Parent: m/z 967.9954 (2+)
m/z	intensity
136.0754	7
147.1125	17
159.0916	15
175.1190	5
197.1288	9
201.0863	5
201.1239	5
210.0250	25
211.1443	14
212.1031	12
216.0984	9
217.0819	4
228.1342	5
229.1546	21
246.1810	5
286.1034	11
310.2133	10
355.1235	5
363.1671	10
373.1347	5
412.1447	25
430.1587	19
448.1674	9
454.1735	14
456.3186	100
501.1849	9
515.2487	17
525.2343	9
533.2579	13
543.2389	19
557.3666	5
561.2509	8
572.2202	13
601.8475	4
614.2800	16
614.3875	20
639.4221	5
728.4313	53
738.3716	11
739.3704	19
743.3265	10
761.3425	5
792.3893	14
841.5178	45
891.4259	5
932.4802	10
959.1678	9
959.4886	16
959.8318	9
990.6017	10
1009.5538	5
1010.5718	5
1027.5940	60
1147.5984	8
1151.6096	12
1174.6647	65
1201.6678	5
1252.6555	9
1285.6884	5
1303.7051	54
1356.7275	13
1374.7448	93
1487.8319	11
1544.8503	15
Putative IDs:
1) ESSSGIAEFWINGTPLVK (confidence 99%)
Chemical formula: C88H135N21O28
Matched intensity: 71%
Bond coverage: 14 of 17
Protein's organism: Homo sapiens
Observed mass: 1933.976 Da
Residues whose order the peaks leave open: E1-S2, P15-L16
Peak labels:
147.1125	y1
246.1810	y2
456.3186	y4
557.3666	y5
614.3875	y6
728.4313	y7
841.5178	y8
1027.5940	y9
1174.6647	y10
1303.7051	y11
1374.7448	y12
1487.8319	y13
1544.8503	y14
217.0819	b2
448.1674	b5
561.2509	b6
229.1546	y2-NH3
1010.5718	y9-NH3
1285.6884	y11-H2O
1356.7275	y12-H2O
286.1034	b3-H2O
373.1347	b4-H2O
430.1587	b5-H2O
543.2389	b6-H2O
614.2800	b7-H2O
743.3265	b8-H2O
533.2579	a6
959.4886	precursor-NH3^2+
201.0863	int. AE
211.1443	int. PL
228.1342	int. IN
310.2133	int. PLV
159.0916	immonium W

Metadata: Organism of origin: Homo sapiens. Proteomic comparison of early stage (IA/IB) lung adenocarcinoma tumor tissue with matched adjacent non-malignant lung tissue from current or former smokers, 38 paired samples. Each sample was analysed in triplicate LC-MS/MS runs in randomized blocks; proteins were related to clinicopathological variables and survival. Recorded for this sample: material: lung tissue; clinical group: lung adenocarcinoma tumor; method: nanoLC-MS/MS, Q Exactive Plus, data-dependent, label-free. Tandem mass spectra were obtained by HCD.